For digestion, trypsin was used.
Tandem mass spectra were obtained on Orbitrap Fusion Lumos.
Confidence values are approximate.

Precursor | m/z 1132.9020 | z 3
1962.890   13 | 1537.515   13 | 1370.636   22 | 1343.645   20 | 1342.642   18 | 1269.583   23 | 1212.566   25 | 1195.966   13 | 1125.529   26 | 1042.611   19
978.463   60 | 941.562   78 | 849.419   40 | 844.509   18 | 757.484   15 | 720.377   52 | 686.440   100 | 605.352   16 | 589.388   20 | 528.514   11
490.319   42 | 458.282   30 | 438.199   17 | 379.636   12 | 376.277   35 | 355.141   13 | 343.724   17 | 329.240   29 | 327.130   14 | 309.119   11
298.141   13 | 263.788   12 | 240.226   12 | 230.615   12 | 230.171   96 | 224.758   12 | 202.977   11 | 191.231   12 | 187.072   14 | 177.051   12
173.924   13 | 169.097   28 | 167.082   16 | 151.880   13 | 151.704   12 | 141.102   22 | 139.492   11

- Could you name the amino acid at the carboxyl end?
  Lysine [K].

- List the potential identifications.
  (tmt)-VEFDEEFSGTPAEGTGEETLTPSAPVNK(tmt) (prob. 99%)

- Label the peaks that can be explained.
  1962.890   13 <?> | 1537.515   13 <?> | 1370.636   22 <b10> | 1343.645   20 <a10 isotope> | 1342.642   18 <a10> | 1269.583   23 <b9> | 1212.566   25 <b8> | 1195.966   13 <?> | 1125.529   26 <b7> | 1042.611   19 <y8>
978.463   60 <b6> | 941.562   78 <y7> | 849.419   40 <b5> | 844.509   18 <y6> | 757.484   15 <y5> | 720.377   52 <b4> | 686.440   100 <y4> | 605.352   16 <b3> | 589.388   20 <y3> | 528.514   11 <?>
490.319   42 <y2> | 458.282   30 <b2> | 438.199   17 <?> | 379.636   12 <?> | 376.277   35 <y1> | 355.141   13 <?> | 343.724   17 <y4^2+> | 329.240   29 <b1> | 327.130   14 <?> | 309.119   11 <?>
298.141   13 <internal PAE> | 263.788   12 <?> | 240.226   12 <?> | 230.615   12 <?> | 230.171   96 <whole tag> | 224.758   12 <?> | 202.977   11 <?> | 191.231   12 <?> | 187.072   14 <internal EG> | 177.051   12 <?>
173.924   13 <?> | 169.097   28 <internal PA> | 167.082   16 <?> | 151.880   13 <?> | 151.704   12 <?> | 141.102   22 <internal PA-CO> | 139.492   11 <?>

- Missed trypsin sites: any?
  Missed cleavages: none.

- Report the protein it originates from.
  DNA topoisomerase 2-beta (Top2b, Q64511), residues 1260 to 1287.